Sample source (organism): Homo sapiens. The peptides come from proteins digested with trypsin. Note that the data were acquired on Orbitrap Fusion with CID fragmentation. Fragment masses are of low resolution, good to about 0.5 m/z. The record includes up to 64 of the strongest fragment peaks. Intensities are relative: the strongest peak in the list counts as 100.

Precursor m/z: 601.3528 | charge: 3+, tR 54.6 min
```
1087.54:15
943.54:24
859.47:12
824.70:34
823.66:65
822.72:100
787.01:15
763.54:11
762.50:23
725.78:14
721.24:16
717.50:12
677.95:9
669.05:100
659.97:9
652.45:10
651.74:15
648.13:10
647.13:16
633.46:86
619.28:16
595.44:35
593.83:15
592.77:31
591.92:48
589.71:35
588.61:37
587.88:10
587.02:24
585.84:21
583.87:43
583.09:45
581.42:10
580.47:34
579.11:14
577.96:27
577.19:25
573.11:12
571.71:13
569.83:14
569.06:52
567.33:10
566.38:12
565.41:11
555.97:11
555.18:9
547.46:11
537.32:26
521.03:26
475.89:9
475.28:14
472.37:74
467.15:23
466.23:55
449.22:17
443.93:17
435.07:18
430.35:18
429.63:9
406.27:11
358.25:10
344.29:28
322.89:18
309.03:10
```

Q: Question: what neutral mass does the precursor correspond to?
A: 1801.037 Da, calculated as (m/z − 1.00728) × 3.

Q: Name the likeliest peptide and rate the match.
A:
1. (tmt)-K(tmt)GAGGGGPPQAPPPR [confident, 99%]

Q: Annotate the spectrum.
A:
322.89	b2++
358.25	b3++
430.35	y8++
443.93	b6++
449.22	y4-NH3+
466.23	y4+
467.15	y4+ M+1
472.37	b7++
521.03	b8++
537.32	y5+
595.44	precursor-H2O+++
633.46	b10++
659.97	b11-H2O++
669.05	b11++
717.50	b12++
762.50	y7+
763.54	y7+ M+1
859.47	y8+
943.54	b7+
1087.54	y12+

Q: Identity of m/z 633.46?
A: m/z: 633.46 | Ion: b10++ | Description: the first 10 residues (KGAGGGGPPQ), charge 2+

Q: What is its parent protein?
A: AP-4 complex accessory subunit RUSC2 (RUSC2, Q8N2Y8), residues 1304 to 1318.

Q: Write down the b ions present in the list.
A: b2, b3, b6, b7, b8, b10, b11 and b12.